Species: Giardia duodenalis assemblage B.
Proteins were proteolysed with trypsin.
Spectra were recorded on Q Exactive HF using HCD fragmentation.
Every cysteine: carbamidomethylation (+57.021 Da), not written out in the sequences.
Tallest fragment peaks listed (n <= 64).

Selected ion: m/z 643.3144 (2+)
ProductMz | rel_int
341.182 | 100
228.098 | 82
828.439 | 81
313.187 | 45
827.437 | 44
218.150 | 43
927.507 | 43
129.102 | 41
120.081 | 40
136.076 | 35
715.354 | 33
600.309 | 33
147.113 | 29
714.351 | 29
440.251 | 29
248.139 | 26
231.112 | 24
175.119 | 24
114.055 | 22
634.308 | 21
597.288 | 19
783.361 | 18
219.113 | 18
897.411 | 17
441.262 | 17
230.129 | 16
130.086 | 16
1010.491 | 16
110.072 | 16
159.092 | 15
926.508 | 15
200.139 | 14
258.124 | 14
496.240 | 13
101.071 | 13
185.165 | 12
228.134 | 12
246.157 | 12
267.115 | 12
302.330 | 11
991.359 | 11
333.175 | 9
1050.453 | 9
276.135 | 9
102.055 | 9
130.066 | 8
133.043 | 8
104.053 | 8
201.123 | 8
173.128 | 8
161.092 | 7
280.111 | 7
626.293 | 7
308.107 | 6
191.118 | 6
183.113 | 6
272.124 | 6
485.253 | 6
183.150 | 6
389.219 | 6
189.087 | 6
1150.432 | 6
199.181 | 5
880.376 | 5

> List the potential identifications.
QFLNWTYDAK (almost certain, 99%)

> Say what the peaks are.
ion	m/z
y2	218.150
y1-H2O	129.102
F immonium	120.081
Y immonium	136.076
y1	147.113
a2	248.139
precursor-H2O(2+)	634.308
y5	597.288
y6	783.361
y7	897.411
y1-NH3	130.086
y8	1010.491
W immonium	159.092
y2-H2O	200.139
b2-H2O	258.124
y4	496.240
a1	101.071
y3	333.175
b2	276.135
y2-NH3	201.123
b4-H2O	485.253
b3	389.219
y7-NH3	880.376

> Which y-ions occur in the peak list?
y1, y2, y3, y4, y5, y6, y7 and y8.

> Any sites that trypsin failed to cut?
No, none.